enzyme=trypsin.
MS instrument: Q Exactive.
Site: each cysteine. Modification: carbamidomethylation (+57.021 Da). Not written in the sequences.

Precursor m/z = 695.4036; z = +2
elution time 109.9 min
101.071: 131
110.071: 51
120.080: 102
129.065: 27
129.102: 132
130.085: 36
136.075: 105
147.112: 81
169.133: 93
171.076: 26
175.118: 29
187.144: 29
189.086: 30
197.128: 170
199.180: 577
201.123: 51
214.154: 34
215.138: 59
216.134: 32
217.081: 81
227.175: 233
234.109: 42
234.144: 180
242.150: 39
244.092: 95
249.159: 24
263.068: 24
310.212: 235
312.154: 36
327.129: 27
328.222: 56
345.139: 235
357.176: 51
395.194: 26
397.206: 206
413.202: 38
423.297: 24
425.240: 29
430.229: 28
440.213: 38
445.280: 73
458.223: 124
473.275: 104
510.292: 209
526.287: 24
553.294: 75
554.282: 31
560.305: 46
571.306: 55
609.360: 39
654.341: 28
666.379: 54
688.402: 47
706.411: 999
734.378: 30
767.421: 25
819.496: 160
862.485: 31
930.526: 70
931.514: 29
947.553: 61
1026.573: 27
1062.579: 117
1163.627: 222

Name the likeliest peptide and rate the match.
LLTDQIPVLYSK (very high, 99%)

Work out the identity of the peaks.
mz,ion
101.071,immonium Q
129.102,y1-H2O+
130.085,y1-NH3+
136.075,immonium Y
147.112,y1+
169.133,int(PV-CO)
187.144,int(LT-CO)
189.086,int(TD-CO)
197.128,int(PV)
199.180,a2+
214.154,int(QI-CO)
215.138,int(LT)
216.134,y2-H2O+
217.081,int(TD)
227.175,b2+
234.144,y2+
242.150,int(QI)
244.092,int(DQ)
310.212,b3-H2O+
327.129,int(TDQ-H2O)
328.222,b3+
345.139,int(TDQ)
357.176,int(DQI)
397.206,y3+
423.297,int(IPVL)
425.240,b4-H2O+
458.223,int(LTDQ)
473.275,int(PVLY)
510.292,y4+
553.294,b5-H2O+
554.282,b5-NH3+
560.305,int(PVLYS)
571.306,b5+
609.360,y5+
666.379,b6-H2O+
688.402,y6-H2O+
706.411,y6+
819.496,y7+
930.526,y8-NH3+
947.553,y8+
1062.579,y9+
1163.627,y10+

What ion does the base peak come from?
The m/z 706.411 peak is y6+, meaning the last 6 residues (PVLYSK), charge 1+.

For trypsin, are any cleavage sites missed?
There are none.